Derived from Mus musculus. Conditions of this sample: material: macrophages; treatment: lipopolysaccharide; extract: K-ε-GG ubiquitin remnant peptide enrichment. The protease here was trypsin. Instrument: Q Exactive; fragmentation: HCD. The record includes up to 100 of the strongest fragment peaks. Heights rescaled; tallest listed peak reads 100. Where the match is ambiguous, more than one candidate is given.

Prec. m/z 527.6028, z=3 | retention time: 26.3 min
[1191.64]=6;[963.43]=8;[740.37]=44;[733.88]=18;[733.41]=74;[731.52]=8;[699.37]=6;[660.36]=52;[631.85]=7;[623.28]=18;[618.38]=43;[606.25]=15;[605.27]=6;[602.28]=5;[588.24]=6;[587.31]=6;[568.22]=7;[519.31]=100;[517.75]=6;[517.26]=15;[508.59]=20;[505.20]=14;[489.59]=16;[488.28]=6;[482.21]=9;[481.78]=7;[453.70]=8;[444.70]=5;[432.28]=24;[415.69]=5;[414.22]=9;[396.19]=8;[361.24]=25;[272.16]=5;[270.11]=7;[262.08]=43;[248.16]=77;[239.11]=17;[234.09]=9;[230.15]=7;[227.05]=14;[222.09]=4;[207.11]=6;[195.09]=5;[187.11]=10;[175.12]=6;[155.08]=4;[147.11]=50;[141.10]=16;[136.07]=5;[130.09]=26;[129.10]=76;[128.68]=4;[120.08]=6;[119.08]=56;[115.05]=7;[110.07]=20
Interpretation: TC[Carbamidomethyl]KDTK[GG]DVSALTK 98%
Formula: C64H113N19O25S | Theoretical neutral mass: 1579.7876 Da | Precursor mass error: -0.6 ppm | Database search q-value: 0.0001 | Protein's organism: Mus musculus | Neutral mass: 1579.787 Da
Ions assigned: y1 +K = 147.11, y2 +T = 248.16, y3 +L = 361.24, y4 +A = 432.28, y5 +S = 519.31, y6 +V = 618.38, y7 +D = 733.41, y8++ +K[GG] = 488.28, y10 +DT = 1191.64, y11++ +K = 660.36, y12++ +C[Carbamidomethyl] = 740.37, b2 +TC[Carbamidomethyl] = 262.08, b4 +KD = 505.20, b5 +T = 606.25, b7 +K[GG]D = 963.43, b7++ = 482.21, y1-H2O = 129.10, y1-NH3 = 130.09, y2-H2O = 230.15, y10-H2O++ = 587.31, b5-H2O = 588.24, b6-H2O++ = 415.69, a2 = 234.09, internal VS = 187.11, internal SAL = 272.16